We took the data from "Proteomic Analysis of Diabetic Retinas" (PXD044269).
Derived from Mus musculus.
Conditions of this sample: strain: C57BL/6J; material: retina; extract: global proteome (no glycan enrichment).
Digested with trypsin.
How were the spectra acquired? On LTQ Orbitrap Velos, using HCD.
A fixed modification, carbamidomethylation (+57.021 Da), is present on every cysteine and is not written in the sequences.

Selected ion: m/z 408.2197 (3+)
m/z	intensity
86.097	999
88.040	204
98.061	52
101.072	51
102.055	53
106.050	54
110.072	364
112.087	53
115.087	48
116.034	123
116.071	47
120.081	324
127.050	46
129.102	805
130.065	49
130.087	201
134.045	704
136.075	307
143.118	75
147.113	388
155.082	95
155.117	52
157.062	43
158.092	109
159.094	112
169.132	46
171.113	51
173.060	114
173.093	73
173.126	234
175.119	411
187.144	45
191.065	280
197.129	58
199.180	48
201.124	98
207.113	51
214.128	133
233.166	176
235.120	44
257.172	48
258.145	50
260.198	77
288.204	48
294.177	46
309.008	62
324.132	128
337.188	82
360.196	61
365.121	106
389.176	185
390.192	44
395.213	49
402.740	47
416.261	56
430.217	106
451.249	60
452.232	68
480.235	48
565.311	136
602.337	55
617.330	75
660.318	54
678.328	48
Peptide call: IKGEHPGLSIGD [weak]
Measured neutral mass: 1221.637 Da
Fragment matches: 86.097 [imm. L/I], 134.045 [y1], 110.072 [imm. H], 191.065 [y2], 88.040 [imm. D], 565.311 [b5], 324.132 [GEH internal], 116.034 [y1-H2O], 360.196 [b7^2], 451.249 [b9-H2O^2], 102.055 [imm. E], 258.145 [GLS internal]